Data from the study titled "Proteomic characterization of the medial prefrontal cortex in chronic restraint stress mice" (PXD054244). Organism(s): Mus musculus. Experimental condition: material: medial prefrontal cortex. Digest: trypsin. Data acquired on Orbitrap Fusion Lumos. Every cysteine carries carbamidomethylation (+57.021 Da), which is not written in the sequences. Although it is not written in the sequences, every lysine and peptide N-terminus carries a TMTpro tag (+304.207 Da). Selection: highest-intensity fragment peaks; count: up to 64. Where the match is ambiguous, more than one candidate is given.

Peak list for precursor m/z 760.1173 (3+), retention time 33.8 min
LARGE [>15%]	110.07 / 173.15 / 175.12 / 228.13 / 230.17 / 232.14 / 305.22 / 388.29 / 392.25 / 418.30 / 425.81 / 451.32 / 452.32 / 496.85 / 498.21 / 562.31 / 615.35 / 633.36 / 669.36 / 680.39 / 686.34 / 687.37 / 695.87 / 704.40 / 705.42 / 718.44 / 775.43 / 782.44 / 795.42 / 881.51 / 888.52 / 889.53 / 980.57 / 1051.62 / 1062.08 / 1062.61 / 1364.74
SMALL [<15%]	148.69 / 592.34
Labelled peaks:
y1 +K	451.32
y4 +GGD	680.39
y5 +D	795.42
b1 +S	392.25
b3 +YN	669.36
b4 +L	782.44
b5 +V	881.51
b6 +V	980.57
b7 +A	1051.62
cleaved tag	305.22
First choice: SYNLVVAKDGGDK 0.99
Error: +6.6 ppm
Intensity explained: 43%
Bonds covered: 9 of 12
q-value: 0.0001
Protein: Band 4.1-like protein 2 (Epb41l2, O70318)